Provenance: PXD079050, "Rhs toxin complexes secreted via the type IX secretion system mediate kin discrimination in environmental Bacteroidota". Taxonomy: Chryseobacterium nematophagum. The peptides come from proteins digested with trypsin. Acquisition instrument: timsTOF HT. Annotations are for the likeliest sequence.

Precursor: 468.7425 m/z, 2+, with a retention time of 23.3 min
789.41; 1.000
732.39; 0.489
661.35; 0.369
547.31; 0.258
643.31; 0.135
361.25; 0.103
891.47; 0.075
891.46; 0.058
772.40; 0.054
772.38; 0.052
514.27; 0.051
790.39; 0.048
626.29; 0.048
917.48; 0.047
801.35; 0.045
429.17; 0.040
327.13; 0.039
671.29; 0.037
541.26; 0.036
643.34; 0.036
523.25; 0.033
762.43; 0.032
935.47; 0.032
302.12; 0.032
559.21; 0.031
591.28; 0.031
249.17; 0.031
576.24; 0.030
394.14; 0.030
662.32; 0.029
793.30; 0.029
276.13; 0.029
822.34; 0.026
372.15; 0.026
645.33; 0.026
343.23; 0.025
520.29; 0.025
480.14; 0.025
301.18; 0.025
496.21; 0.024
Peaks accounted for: 361.25 y3, 547.31 y5, 661.35 y6, 732.39 y7, 789.41 y8, 276.13 b3, 576.24 b6, 343.23 y3-H2O, 643.34 y6-H2O, 772.38 y8-NH3, 559.21 b6-NH3, 372.15 internal-ANGE
First choice: FGANGEITK - 99%
Mods: none
Error: -0.9 ppm
Intensity explained: 68%
Bond coverage: 5 of 8
Protein: OmpH family outer membrane protein (D1631_04800, A0A3M7TJK4)
Taxon: Chryseobacterium nematophagum